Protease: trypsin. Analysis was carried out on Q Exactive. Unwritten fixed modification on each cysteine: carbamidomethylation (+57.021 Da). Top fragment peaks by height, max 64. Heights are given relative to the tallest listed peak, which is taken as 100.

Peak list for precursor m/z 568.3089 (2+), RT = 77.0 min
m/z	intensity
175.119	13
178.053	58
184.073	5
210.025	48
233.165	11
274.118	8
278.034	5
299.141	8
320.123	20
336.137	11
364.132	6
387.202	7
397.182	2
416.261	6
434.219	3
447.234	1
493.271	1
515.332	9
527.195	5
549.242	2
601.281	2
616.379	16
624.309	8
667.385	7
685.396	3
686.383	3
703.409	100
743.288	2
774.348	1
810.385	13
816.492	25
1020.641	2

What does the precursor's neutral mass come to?
1134.603 Da, from (m/z − 1.00728) × 2.

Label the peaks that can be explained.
{"175.119": "y1", "320.123": "b3", "416.261": "y3", "515.332": "y4", "616.379": "y5", "685.396": "y6-H2O", "686.383": "y6-NH3", "703.409": "y6", "816.492": "y7"}

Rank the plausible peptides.
GDFISTVQLR - very high, 99%

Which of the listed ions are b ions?
b3.

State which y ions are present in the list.
y1, y3, y4, y5, y6 and y7.